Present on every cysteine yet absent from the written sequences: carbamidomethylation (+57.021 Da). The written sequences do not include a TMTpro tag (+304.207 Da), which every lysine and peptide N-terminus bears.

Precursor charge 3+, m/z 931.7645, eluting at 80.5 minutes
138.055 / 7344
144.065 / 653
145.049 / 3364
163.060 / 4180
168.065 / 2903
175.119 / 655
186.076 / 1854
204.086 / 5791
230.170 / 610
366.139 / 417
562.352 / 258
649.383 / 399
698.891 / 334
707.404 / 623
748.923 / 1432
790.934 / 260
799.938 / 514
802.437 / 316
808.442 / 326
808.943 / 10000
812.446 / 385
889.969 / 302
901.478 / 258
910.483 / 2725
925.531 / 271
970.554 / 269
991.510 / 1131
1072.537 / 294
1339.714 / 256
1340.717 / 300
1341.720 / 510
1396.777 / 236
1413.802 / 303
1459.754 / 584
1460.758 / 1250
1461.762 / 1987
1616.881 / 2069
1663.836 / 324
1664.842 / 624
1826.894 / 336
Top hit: GSLSYLN[Glycan:HexNAc2Hex6]VTR with an M+1 precursor
P(correct): 0.90
Modified residues: an N-glycan of composition HexNAc2Hex6 on N7
Formula: C108[13C]7H191N17[15N]2O59
Explained intensity: 67%
Source protein: Cathepsin D (CTSD, P07339)
Residues: 257-266
Measured neutral mass: 2792.272 Da (M+1 peak)
Assignments: 175.119 [y1], 562.352 [b3], 649.383 [b4], 812.446 [b5], 925.531 [b6], 138.055 [HexNAc fragment], 144.065 [HexNAc fragment], 168.065 [HexNAc-2H2O], 186.076 [HexNAc-H2O], 204.086 [HexNAc], 366.139 [HexHexNAc], 707.404 [Y0++], 808.943 [Y1++], 910.483 [Y2++], 991.510 [Y3++], 1072.537 [Y4++], 1413.802 [Y0], 1616.881 [Y1]

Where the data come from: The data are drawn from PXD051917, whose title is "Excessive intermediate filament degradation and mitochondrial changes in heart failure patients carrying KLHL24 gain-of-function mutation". Sample source (organism): Homo sapiens. Protein cleavage by trypsin. Instrument: Orbitrap Exploris 480; fragmentation: HCD.